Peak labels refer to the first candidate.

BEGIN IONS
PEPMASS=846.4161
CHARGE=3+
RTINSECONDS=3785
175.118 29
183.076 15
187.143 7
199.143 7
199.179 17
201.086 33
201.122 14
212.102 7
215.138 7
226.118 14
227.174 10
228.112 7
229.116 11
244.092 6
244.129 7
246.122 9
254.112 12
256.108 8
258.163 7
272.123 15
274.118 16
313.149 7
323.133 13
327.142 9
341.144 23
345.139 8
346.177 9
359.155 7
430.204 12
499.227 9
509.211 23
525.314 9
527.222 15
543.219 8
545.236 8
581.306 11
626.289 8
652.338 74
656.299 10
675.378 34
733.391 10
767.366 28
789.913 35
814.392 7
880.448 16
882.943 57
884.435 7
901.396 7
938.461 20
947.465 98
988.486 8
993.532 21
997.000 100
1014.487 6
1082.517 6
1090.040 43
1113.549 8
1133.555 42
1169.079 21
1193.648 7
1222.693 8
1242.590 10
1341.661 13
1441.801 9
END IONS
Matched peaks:
175.118 → y1
581.306 → y5
652.338 → y6
767.366 → y7
880.448 → y8
993.532 → y9
1193.648 → y11
675.378 → y12^2
789.913 → y14^2
882.943 → y16^2
947.465 → y17^2
997.000 → y18^2
1090.040 → y19^2
1133.555 → y20^2
1169.079 → y21^2
201.086 → b2
272.123 → b3
359.155 → b4
545.236 → b5
938.461 → y17-H2O^2
988.486 → y18-NH3^2
183.076 → b2-H2O
254.112 → b3-H2O
341.144 → b4-H2O
527.222 → b5-H2O
626.289 → b6-H2O
244.129 → a3
199.179 → LI-CO internal
201.122 → TV internal
227.174 → LI internal
229.116 → VE internal
246.122 → SW-CO internal
256.108 → SW-H2O internal
274.118 → SW internal
Interpretation: EAASWVEADNDRTVLIDASTAFR
ID confidence: 99%
Elemental formula: C109H169N31O39
Theoretical neutral mass: 2536.2194 Da
Matched intensity: 77%
Bond coverage: 15 of 22
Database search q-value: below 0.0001
Source protein: Semialdehyde dehydrogenase NAD-binding domain-containing protein (PHATR_36913, B5Y408)
Residues: 101-123
Organism: Phaeodactylum tricornutum
Neutral mass: 2536.226 Da

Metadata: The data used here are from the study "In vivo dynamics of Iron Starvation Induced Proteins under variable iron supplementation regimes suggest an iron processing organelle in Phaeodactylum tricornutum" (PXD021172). Sample species: Phaeodactylum tricornutum. Conditions of this sample: material: cells. Digest: trypsin. These spectra were measured on Q Exactive Plus.